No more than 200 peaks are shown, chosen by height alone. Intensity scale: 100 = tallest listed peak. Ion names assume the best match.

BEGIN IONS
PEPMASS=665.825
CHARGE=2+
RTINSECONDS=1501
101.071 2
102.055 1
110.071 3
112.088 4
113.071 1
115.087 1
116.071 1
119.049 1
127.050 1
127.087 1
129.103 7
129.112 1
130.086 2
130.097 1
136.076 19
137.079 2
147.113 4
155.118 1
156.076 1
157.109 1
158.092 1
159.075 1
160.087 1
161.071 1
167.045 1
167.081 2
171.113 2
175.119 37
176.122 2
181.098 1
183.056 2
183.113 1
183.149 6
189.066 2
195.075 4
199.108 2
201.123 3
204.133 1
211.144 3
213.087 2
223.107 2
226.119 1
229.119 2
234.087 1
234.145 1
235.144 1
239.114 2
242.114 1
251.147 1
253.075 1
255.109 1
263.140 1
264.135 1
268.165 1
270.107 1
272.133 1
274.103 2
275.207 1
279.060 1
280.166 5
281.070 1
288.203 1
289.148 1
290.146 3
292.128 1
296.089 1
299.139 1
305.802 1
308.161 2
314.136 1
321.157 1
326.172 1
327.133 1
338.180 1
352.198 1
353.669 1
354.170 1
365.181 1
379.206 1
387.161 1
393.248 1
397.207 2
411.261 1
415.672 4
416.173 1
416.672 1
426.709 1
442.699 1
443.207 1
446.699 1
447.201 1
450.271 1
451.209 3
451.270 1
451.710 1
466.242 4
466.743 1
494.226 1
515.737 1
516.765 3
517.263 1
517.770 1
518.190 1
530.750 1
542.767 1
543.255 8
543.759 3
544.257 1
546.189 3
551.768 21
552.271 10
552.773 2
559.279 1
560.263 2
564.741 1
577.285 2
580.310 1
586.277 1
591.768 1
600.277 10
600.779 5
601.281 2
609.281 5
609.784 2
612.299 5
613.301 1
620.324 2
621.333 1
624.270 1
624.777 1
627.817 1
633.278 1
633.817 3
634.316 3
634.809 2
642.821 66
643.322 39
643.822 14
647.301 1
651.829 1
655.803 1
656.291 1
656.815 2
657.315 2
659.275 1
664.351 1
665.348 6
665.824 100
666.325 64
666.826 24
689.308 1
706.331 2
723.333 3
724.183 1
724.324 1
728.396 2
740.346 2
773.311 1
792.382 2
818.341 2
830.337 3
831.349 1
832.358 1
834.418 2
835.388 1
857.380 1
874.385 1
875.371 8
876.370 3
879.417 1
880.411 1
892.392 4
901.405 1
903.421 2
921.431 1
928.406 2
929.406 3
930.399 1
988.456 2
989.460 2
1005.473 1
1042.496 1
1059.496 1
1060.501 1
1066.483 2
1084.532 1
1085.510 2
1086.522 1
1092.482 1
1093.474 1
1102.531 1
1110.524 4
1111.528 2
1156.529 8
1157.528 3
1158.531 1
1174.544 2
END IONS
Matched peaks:
ion	m/z
y1	175.119
y2	290.146
y4	577.285
y5	706.331
y5++	353.669
y7	892.392
y7++	446.699
y8	1005.473
y9	1102.531
y9++	551.768
y10++	609.281
b2	229.119
b3	326.172
b10	1156.529
y1-H2O	157.109
y1-NH3	158.092
y2-H2O	272.133
y4-H2O	559.279
y4-NH3	560.263
y5-NH3	689.308
y6-NH3	818.341
y7-H2O	874.385
y7-NH3	875.371
y8-NH3	988.456
y9-H2O	1084.532
y9-NH3	1085.510
y9-H2O++	542.767
y9-NH3++	543.255
y10-H2O++	600.277
b3-H2O	308.161
a2	201.123
precursor-H2O++	656.815
precursor++	665.824
int(PLG)	268.165
int(PLGE)	397.207
immonium E	102.055
immonium R-NH3	112.088
immonium R	129.112
y1 isotope	176.122
y5++ isotope	354.170
y7++ isotope	447.201
y9-NH3++ isotope	543.759
y9-NH3++ 2nd isotope	544.257
y9++ isotope	552.271
y9++ 2nd isotope	552.773
y10-H2O++ isotope	600.779
y10-H2O++ 2nd isotope	601.281
y10++ isotope	609.784
precursor-H2O++ isotope	657.315
precursor++ isotope	666.325
precursor++ 2nd isotope	666.826
y7-NH3 isotope	876.370
y8-NH3 isotope	989.460
y9-NH3 isotope	1086.522
b10 isotope	1157.528
b10 2nd isotope	1158.531
Best hit: LS(+27.99)PLGEEMRDR (confidence 0.85) or anything else (confidence 0.15)
Elemental formula: C54H91N17O20S
Calculated monoisotopic mass: 1329.6347 Da
Protein match: Apolipoprotein A-I (APOA1, P02647)
Taxon: Homo sapiens
Observed mass: 1329.635 Da
Stretches of unproven order: G5-E6, M8-R9

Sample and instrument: This sample is of Homo sapiens origin. The sample: material: HDL from plasma; clinical group: hemodialysis, non-diabetic. The digesting enzyme was trypsin. Instrument of acquisition: Q Exactive.